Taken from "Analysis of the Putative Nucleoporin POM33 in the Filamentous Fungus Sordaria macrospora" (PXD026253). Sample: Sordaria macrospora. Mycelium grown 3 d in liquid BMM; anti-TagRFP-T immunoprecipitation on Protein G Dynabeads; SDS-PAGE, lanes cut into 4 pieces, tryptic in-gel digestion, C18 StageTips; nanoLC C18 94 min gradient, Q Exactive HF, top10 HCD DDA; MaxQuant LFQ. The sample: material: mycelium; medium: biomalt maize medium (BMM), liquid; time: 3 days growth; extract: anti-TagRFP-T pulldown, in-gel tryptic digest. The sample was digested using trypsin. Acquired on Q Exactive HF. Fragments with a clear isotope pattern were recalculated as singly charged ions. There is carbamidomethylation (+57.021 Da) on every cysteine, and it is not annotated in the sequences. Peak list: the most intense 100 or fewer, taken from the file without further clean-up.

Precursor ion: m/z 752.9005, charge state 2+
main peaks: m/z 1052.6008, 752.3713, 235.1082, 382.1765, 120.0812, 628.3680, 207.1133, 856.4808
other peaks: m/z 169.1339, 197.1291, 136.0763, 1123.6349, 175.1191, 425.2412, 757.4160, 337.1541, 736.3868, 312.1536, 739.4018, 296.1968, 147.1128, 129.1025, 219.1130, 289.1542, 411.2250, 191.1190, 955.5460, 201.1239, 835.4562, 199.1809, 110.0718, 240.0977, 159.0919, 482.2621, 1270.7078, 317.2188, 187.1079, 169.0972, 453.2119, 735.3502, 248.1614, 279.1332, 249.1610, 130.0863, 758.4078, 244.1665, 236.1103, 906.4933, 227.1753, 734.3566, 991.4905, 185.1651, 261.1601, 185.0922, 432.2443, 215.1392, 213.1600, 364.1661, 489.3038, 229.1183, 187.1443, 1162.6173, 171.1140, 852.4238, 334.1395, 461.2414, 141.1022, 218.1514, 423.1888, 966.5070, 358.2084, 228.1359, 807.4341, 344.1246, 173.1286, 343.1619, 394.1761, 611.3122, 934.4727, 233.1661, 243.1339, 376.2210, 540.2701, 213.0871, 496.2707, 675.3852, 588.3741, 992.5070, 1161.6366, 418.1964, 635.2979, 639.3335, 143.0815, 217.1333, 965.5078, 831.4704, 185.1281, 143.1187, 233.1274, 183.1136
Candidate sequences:
1) SFFAPVVEPVDVAK [secure, 99%]
PTMs: none
Precursor error: -7.2 ppm
Explained intensity: 65%
From protein: Uncharacterized protein (SMACR_04194, A0A8S8ZJ79)
Position in protein: 281-294
Organism: Sordaria macrospora
Residues whose order the peaks leave open: S1-F2, P9-V10
Fragment annotation: 120.0812 [imm. F], 129.1025 [y1-H2O+], 130.0863 [y1-NH3+], 141.1022 [internal AP-CO], 143.1187 [internal VA-CO], 147.1128 [y1+], 169.0972 [internal AP], 169.1339 [internal PV-CO], 171.1140 [internal VA], 191.1190 [internal FA-CO], 197.1291 [internal PV], 201.1239 [y2-NH3+], 207.1133 [a2+], 218.1514 [y2+], 219.1130 [internal FA], 229.1183 [internal VE], 235.1082 [b2+], 236.1103 [b2+ M+1], 296.1968 [internal PVV], 312.1536 [internal PVD], 317.2188 [y3+], 364.1661 [b3-H2O+], 382.1765 [b3+], 411.2250 [internal PVDV], 425.2412 [internal PVVE], 432.2443 [y4+], 453.2119 [b4+], 482.2621 [internal PVDVA], 628.3680 [y6+], 739.4018 [y7-H2O+], 757.4160 [y7+], 856.4808 [y8+], 955.5460 [y9+], 1052.6008 [y10+], 1123.6349 [y11+], 1270.7078 [y12+]